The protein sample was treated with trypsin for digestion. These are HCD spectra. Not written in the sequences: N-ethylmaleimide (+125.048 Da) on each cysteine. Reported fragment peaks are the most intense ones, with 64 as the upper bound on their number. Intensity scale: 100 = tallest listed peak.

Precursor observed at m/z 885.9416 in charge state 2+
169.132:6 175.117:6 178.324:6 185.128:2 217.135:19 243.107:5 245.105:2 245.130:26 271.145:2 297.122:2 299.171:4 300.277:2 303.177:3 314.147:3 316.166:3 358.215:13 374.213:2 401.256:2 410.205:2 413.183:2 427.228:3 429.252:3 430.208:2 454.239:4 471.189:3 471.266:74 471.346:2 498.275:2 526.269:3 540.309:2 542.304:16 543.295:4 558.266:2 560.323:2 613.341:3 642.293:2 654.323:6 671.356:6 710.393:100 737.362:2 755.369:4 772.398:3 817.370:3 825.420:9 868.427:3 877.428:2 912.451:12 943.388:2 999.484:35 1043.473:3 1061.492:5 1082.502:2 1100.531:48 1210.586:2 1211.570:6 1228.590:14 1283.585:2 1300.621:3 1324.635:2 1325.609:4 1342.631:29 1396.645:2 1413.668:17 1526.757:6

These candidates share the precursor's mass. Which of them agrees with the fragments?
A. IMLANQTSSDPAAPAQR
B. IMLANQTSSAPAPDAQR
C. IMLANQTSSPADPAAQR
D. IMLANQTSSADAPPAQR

IMLANQTSSDPAAPAQR, option A. The counts of b and y ions that match are 23 for A, 17 for B, 18 for C and 19 for D.

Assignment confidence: confident
Assignments: 710.393 is y7; 471.266 is y4; 1100.531 is y11; 999.484 is y10; 1342.631 is y13; 245.130 is b2; 217.135 is a2; 1413.668 is y14; 542.304 is y5; 1228.590 is y12; 358.215 is b3; 912.451 is y9; 825.420 is y8; 1526.757 is y15; 654.323 is b6-NH3; 671.356 is b6; 1211.570 is b12-H2O; 175.117 is y1; 1061.492 is b10; 243.107 is internal-NQ; 543.295 is b5; 755.369 is b7-NH3; 299.171 is internal-LAN; 1325.609 is y13-NH3; 454.239 is y4-NH3; 314.147 is internal-ANQ; 427.228 is internal-LANQ; 429.252 is b4; 316.166 is internal-MLA; 1300.621 is b13; 772.398 is b7; 613.341 is y6; 526.269 is b5-NH3; 303.177 is y2; 1043.473 is b10-H2O; 374.213 is y3; 1283.585 is b13-NH3; 877.428 is p-NH3++; 430.208 is internal-MLAN; 401.256 is a4; 1210.586 is y12-H2O; 1396.645 is y14-NH3; 185.128 is internal-LA